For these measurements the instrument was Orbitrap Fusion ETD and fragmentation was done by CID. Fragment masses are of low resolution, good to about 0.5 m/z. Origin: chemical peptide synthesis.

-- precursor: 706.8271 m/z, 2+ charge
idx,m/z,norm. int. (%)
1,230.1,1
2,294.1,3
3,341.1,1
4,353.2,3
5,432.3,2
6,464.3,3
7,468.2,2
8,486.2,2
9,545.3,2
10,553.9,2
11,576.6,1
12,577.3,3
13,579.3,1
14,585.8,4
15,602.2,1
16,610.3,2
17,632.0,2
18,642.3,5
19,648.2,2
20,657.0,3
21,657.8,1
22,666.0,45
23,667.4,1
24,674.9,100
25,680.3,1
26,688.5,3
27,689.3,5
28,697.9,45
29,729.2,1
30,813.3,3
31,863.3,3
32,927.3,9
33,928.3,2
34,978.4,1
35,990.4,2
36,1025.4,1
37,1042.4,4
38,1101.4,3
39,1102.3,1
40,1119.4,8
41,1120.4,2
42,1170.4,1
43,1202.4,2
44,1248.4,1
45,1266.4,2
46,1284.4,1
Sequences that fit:
#1 ELQDNFSREM(+15.99)K (confident)
PTMs: oxidation on M10; Precursor mass error: -0.4 ppm; Cleavages seen: 7 of 10; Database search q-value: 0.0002; Precursor neutral mass: 1411.640 Da; Residues whose order the peaks leave open: F6-R8, M10-K11
Peak assignments:
294.1: y2
813.3: y6
927.3: y7
464.3: y7^2
1042.4: y8
585.8: y9^2
642.3: y10^2
990.4: b8
1119.4: b9
353.2: b3-H2O
468.2: b4-H2O
729.2: b6-H2O
1101.4: b9-H2O
1248.4: b10-H2O
697.9: prec-H2O^2
928.3: y7 M+1
1102.3: b9-H2O M+1
1120.4: b9 M+1